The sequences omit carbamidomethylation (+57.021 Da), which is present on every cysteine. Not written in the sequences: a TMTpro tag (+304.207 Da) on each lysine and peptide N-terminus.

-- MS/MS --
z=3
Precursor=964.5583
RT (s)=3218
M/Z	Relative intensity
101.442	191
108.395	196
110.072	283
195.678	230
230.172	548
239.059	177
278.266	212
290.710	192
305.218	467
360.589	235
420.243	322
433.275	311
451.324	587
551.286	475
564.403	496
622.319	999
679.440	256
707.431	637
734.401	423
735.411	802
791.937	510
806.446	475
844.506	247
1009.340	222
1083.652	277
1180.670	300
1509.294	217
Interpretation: QVGNKTECGLLGFVTDLK
Confidence in the match: 90%
Mods: only the fixed ones | Calculated mass: 2890.6408 Da | Precursor mass error: +4.2 ppm | Bonds covered: 7 of 17 | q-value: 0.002 | Order not shown by the fragments: G3-G9, G12-T15
Fragment ions:
305.218 cleaved tag
433.275 b1
451.324 y1
564.403 y2
679.440 y3
791.937 b9 2+
1083.652 y7
1180.670 y16 2+

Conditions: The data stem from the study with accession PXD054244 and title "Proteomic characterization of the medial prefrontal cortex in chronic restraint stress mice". Sample source (organism): Mus musculus. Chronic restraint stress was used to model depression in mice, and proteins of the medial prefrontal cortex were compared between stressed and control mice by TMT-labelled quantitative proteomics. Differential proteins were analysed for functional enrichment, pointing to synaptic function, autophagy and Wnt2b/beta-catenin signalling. Experimental condition: material: medial prefrontal cortex. Proteolysis: trypsin. The spectra were recorded on Orbitrap Fusion Lumos.